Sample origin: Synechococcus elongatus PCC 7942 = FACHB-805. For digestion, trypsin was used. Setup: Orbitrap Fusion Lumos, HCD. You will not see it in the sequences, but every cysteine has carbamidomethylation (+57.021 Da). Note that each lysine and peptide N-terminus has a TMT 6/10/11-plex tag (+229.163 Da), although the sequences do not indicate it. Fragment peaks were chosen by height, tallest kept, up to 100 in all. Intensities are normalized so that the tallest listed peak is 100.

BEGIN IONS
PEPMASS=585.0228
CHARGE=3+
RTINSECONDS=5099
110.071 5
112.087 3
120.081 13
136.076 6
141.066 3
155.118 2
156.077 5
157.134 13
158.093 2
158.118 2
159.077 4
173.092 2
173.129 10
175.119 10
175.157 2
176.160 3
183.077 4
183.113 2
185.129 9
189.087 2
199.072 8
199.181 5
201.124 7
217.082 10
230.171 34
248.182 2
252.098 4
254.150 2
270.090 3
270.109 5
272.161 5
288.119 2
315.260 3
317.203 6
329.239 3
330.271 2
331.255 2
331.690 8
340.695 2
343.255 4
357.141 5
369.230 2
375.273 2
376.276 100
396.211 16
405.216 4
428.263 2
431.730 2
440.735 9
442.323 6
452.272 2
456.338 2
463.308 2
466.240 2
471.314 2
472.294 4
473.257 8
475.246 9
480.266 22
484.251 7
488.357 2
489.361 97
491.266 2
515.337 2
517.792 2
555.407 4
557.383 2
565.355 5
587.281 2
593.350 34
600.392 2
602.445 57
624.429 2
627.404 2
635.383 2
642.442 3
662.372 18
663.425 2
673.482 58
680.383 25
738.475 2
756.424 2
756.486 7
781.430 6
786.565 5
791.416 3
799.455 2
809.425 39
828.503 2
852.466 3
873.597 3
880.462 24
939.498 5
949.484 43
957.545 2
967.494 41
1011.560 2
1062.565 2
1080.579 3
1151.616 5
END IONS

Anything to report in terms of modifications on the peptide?
No.

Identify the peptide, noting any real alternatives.
SYISEASIALLK
Confidence in the match: 0.99

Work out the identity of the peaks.
136.076 Y immonium; 141.066 AS-18 internal; 157.134 IA-28 internal; 159.077 AS internal; 173.129 IS-28 internal; 183.113 IS-18 internal; 185.129 IA internal; 189.087 SE-28 internal; 199.072 SE-18 internal; 201.124 IS internal; 217.082 SE internal; 230.171 cleaved tag; 254.150 ASI-18 internal; 270.109 SEA-18 internal; 272.161 ASI internal; 288.119 SEA internal; 317.203 b1; 376.276 y1; 452.272 a2; 480.266 b2; 489.361 y2; 565.355 a3; 593.350 b3; 602.445 y3; 662.372 b4-18; 673.482 y4; 680.383 b4; 781.430 a5; 786.565 y5; 791.416 b5-18; 809.425 b5; 852.466 a6; 873.597 y6; 880.462 b6; 939.498 a7; 949.484 b7-18; 967.494 b7; 1062.565 b8-18; 1080.579 b8; 1151.616 b9

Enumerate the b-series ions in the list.
b1, b2, b3, b4, b5, b6, b7, b8 and b9.

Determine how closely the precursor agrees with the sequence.
Against the calculated m/z of 585.0219, the error is +1.5 ppm.